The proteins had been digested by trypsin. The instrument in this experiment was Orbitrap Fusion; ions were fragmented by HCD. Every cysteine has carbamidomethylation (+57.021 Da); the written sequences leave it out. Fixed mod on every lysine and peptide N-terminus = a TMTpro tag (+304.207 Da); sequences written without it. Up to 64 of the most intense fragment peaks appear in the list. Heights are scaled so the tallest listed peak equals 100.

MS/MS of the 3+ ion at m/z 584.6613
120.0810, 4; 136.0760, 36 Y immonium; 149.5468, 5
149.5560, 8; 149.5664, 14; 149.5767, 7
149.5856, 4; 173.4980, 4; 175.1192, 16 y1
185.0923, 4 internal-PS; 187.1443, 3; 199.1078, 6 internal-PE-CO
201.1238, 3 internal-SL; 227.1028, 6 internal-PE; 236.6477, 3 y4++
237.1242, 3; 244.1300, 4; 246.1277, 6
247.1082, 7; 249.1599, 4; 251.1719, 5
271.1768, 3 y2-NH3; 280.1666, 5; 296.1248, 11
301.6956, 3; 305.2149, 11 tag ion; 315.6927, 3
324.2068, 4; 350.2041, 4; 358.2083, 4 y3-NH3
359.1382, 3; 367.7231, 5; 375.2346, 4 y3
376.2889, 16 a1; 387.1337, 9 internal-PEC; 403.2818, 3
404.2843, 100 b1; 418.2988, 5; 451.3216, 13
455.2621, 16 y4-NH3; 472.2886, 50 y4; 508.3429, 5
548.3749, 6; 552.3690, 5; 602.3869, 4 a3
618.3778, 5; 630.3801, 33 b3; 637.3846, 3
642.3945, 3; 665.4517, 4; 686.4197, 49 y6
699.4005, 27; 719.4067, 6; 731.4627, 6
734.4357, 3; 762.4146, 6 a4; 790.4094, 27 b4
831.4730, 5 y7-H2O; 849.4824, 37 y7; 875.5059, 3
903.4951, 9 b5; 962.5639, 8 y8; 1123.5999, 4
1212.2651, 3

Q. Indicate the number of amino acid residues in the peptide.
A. It contains 12 residues.

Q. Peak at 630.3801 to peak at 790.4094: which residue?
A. The spacing of 160.0293 matches cysteine (C) with carbamidomethylation, whose residue mass is 160.0306.

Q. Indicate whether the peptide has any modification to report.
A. No.

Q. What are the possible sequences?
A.
1. VPECLYTLPSLR | very strong

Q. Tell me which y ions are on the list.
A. y1, y3, y4, y6, y7 and y8.

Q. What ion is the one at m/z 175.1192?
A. At m/z 175.1192: y1, corresponding to the last residue (R), charge 1+.

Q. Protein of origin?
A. Protein flightless-1 homolog (Flii, Q9JJ28), residues 238 to 249.

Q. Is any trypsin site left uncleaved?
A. No.